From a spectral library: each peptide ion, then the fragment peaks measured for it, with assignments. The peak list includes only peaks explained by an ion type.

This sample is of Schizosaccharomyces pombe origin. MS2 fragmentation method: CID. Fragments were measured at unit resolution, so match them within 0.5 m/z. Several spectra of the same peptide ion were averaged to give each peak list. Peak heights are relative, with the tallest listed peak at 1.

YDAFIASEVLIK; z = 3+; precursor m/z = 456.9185
(688.5,1.000) <y(6)>
(610.2,0.723) <b(5)>
(341.3,0.617) <b(6)++>
(380.3,0.504) <y(7)++>
(344.7,0.481) <y(6)++>
(279.0,0.327) <b(2)>
(555.4,0.301) <b(10)++>
(497.2,0.295) <b(4)>
(427.9,0.229) <y(8)-H2O++>
(472.4,0.197) <y(4)>
(681.4,0.186) <b(6)>
(260.3,0.178) <y(2)>
(996.4,0.138) <b(9)>
(1109.5,0.131) <b(10)>
(689.5,0.125) <y(6) iso1>
(498.7,0.119) <b(9)++>
(601.4,0.113) <y(5)>
(147.1,0.102) <y(1)>
(373.4,0.100) <y(3)>
(384.8,0.092) <b(7)++>
(682.4,0.076) <b(6) iso1>
Certainty: firm, 99%